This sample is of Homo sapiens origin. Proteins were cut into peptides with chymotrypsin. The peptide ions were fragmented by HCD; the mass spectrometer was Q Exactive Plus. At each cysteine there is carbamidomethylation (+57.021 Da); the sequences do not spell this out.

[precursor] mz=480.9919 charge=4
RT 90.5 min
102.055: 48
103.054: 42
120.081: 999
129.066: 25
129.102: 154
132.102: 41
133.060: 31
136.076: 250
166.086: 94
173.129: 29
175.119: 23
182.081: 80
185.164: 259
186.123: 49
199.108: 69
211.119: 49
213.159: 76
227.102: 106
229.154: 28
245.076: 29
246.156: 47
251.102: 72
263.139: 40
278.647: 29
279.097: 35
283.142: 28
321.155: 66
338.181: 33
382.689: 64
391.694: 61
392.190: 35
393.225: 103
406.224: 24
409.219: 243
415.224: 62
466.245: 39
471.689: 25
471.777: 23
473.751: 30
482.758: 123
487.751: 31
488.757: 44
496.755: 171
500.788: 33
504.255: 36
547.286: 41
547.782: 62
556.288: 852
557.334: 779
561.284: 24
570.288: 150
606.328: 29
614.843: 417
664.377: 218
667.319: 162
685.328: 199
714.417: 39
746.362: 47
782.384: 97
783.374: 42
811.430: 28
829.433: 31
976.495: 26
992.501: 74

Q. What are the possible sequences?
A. {"AGKSKIEDYFPEFARY": "99%"}

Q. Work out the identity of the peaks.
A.
mz,ion
182.081,y1
338.181,y2
409.219,y3
556.288,y4
278.647,y4++
685.328,y5
782.384,y6
391.694,y6++
129.066,b2
714.417,b7
829.433,b8
415.224,b8++
992.501,b9
496.755,b9++
570.288,b10++
321.155,y2-NH3
392.190,y3-NH3
667.319,y5-H2O
382.689,y6-H2O++
120.081,b3-H2O++
811.430,b8-H2O
487.751,b9-H2O++
561.284,b10-H2O++
186.123,internal-GK
199.108,internal-PE-CO
227.102,internal-PE
245.076,internal-ED
251.102,internal-DY-CO
279.097,internal-DY
504.255,internal-EFAR
102.055,imm. E
136.076,imm. Y

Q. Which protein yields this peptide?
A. Guanine nucleotide-binding protein G(s) subunit alpha isoforms short (GNAS, P63092), residues 303 to 318.

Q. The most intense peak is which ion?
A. That peak, m/z 120.081, is b3-H2O++: the first 3 residues (AGK), charge 2+ after loss of water.

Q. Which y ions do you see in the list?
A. y1, y2, y3, y4, y5 and y6.

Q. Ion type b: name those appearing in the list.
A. b2, b7, b8, b9 and b10.